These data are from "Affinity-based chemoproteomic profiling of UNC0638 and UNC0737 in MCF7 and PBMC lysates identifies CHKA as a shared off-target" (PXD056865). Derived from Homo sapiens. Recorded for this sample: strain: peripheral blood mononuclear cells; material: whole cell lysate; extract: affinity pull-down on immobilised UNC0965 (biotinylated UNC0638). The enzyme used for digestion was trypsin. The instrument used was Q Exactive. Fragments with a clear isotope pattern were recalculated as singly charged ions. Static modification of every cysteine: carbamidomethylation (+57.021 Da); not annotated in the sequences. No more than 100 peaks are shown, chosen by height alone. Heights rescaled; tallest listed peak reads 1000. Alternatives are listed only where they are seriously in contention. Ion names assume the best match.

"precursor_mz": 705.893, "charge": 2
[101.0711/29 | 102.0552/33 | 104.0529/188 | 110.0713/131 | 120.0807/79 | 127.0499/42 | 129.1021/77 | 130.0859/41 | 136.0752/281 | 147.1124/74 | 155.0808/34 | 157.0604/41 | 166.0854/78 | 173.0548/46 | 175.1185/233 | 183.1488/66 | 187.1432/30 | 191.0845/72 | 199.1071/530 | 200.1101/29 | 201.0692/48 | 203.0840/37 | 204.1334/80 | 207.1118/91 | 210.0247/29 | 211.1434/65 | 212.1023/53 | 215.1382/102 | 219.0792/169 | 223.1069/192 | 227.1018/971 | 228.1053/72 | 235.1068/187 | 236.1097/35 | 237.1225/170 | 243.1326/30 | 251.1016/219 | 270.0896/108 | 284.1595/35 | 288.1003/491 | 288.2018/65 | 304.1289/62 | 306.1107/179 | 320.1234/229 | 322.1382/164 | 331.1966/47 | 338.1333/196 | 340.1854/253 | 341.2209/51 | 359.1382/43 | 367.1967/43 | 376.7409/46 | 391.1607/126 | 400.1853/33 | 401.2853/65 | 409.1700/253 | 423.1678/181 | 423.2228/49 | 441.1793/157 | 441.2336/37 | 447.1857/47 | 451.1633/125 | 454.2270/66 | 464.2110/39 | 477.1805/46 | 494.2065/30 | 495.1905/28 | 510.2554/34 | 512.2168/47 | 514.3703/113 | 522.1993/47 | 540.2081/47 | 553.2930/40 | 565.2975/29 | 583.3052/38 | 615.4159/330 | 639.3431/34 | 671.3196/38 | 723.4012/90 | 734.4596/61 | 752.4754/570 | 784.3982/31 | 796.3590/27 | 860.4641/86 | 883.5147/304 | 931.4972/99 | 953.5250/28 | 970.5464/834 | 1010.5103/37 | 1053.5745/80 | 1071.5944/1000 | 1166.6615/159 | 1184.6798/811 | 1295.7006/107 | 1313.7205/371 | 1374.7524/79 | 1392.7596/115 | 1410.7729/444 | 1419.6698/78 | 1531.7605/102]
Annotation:
* 175.1185 = y(1)+
* 288.2018 = y(2)+
* 401.2853 = y(3)+
* 514.3703 = y(4)+
* 615.4159 = y(5)+
* 752.4754 = y(6)+
* 376.7409 = y(6)++
* 883.5147 = y(7)+
* 970.5464 = y(8)+
* 1071.5944 = y(9)+
* 1184.6798 = y(10)+
* 1313.7205 = y(11)+
* 227.1018 = b(2)+
* 340.1854 = b(3)+
* 441.2336 = b(4)+
* 796.3590 = b(7)+
* 734.4596 = y(6)-H2O+
* 953.5250 = y(8)-NH3+
* 1053.5745 = y(9)-H2O+
* 1166.6615 = y(10)-H2O+
* 1295.7006 = y(11)-H2O+
* 423.2228 = b(4)-H2O+
* 510.2554 = b(5)-H2O+
* 553.2930 = b(10)-H2O++
* 199.1071 = a(2)+
* 1410.7729 = p+
* 187.1432 = internal-LT-CO
* 191.0845 = internal-SM-CO
* 201.0692 = internal-SM-H2O
* 215.1382 = internal-LT
* 219.0792 = internal-SM
* 243.1326 = internal-EL
* 320.1234 = internal-TSM
* 102.0552 = Imm-E
* 104.0529 = Imm-M
* 110.0713 = Imm-H
* 200.1101 = a(2)+ isotope
* 228.1053 = b(2)+ isotope
Possible peptides:
#1 PELTSMHTLLLR	99%
Modifications: none; Molecular formula: C62H107N17O18S; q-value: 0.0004; Termini: one end was not made by the enzyme; Order not shown by the fragments: none